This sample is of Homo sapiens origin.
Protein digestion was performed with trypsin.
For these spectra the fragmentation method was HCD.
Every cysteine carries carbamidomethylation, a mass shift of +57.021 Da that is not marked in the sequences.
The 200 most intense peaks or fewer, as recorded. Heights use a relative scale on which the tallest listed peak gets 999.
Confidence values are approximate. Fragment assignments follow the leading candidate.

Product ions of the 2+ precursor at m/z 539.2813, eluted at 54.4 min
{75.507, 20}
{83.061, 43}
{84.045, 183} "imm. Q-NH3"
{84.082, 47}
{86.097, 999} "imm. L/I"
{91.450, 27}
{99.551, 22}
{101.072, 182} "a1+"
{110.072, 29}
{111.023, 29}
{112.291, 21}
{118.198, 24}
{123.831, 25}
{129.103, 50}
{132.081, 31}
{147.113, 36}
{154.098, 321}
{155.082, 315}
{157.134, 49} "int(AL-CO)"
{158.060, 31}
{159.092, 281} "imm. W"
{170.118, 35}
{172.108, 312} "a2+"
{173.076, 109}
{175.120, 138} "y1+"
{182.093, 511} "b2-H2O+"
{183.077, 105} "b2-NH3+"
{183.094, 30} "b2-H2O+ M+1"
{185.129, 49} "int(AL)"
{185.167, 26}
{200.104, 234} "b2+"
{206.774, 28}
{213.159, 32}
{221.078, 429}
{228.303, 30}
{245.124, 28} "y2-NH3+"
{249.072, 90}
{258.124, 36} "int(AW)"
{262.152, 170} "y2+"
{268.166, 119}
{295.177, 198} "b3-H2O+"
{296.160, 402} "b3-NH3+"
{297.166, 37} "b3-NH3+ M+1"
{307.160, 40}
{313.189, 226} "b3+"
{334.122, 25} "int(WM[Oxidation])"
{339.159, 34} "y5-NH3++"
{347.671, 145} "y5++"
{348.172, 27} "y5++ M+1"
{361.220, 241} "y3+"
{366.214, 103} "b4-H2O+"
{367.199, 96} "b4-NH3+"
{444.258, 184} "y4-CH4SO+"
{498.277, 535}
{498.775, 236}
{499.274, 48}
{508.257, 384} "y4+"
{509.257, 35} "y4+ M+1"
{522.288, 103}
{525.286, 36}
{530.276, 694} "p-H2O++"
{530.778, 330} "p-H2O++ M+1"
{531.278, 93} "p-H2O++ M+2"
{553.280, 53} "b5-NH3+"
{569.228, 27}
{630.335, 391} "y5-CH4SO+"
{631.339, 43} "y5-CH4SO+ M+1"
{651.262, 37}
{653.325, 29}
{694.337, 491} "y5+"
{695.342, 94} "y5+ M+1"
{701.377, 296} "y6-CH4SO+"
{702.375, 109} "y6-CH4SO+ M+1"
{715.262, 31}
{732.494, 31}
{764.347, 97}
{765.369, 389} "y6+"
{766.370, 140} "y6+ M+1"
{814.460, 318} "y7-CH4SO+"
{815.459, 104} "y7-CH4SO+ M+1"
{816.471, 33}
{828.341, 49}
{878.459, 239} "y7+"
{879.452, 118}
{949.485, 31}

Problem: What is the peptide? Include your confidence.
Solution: QALAWM[Oxidation]VSR (prob. 99%)

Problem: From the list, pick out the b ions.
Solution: b2 and b3.

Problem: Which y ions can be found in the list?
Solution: y1, y2, y3, y4, y5, y6 and y7.

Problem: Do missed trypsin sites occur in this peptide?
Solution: The peptide contains none.

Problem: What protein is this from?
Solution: Helicase-like transcription factor (HLTF, Q14527), residues 246 to 254.